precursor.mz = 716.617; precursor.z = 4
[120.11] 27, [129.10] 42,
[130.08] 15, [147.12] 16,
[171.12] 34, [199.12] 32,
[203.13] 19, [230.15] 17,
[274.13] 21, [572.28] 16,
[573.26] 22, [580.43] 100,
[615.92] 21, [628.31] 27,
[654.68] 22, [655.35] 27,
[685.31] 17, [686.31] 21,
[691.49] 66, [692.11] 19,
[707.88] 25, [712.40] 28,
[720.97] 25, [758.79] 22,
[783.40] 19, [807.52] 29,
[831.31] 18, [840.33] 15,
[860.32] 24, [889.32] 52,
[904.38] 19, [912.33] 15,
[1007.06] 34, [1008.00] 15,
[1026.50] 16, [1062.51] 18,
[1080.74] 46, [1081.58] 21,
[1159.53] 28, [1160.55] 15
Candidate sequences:
- TPSSAFIFGSTDKSEPGKDAGPLANLQK, probability 0.99
Elemental formula: C126H199N33O43
Intensity explained: 45%
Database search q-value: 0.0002
Protein match: E3 SUMO-protein ligase RanBP2 (Nup358, A0A0B4K7J2)
Protein's organism: Drosophila melanogaster
Labelled peaks:
ion	m/z
immonium F	120.11
y1-H2O	129.10
y1	147.12
a2	171.12
b2	199.12
y5	573.26
y6	686.31
precursor-H2O(4+)	712.40
y7	783.40
y23(3+)	807.52
y24(3+)	831.31
y8	840.33
y25(3+)	860.32
y26(3+)	889.32
y20(2+)	1007.06
y10	1026.50
y21(2+)	1080.74

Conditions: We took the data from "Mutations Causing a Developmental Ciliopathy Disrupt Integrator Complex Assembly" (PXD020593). The study covers Drosophila melanogaster and Homo sapiens. Protein digestion was performed with trypsin. Mass spectrometer: Orbitrap Fusion. The fragment scans are low resolution (about ±0.5 m/z).